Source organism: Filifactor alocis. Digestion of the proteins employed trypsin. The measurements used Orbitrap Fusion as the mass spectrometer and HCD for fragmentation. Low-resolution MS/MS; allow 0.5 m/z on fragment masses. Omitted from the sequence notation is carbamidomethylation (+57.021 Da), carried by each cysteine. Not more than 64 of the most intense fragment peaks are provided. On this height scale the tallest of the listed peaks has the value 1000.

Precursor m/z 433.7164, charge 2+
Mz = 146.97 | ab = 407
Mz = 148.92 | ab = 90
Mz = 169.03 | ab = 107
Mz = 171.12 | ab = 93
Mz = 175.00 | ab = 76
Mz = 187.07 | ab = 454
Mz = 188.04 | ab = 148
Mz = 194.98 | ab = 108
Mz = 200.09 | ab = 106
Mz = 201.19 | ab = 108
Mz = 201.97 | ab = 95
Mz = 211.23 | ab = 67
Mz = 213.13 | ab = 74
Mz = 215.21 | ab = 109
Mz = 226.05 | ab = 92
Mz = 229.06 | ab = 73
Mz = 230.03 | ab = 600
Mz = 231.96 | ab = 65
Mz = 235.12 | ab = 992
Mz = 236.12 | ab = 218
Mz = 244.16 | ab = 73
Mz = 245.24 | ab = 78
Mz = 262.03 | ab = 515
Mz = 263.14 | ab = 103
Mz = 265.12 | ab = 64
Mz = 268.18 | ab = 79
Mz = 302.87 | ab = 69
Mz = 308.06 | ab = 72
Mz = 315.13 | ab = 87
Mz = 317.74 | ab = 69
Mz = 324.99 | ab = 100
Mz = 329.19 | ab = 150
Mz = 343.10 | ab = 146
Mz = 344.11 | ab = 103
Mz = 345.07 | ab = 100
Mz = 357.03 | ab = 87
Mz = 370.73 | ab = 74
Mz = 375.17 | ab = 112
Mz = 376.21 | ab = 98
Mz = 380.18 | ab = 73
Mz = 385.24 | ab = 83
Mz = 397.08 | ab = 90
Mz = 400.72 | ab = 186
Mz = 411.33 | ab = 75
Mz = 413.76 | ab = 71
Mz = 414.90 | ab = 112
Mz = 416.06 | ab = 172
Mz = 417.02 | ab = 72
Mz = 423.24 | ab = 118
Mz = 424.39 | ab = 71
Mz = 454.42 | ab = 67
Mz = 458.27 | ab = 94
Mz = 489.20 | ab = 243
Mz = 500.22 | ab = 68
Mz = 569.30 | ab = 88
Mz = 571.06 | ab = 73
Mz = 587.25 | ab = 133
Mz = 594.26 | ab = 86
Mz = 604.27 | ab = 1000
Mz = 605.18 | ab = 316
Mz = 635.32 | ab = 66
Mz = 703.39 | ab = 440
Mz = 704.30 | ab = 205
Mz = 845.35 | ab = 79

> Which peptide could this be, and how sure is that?
YVDNIDK
Estimated probability: 0.99

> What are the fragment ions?
146.97 is y1 | 235.12 is a2 | 244.16 is y2-H2O | 262.03 is y2 | 375.17 is y3 | 489.20 is y4 | 587.25 is b5-H2O or y5-NH3 | 604.27 is y5 | 703.39 is y6 | 704.30 is y6 iso1

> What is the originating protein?
PhoH-like protein (HMPREF0389_00693, D6GPS0), residues 122 to 128.

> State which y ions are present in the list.
y1, y2, y3, y4, y5 and y6.

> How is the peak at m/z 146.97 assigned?
Assignment for m/z 146.97: y1, i.e. the last residue (K), charge 1+.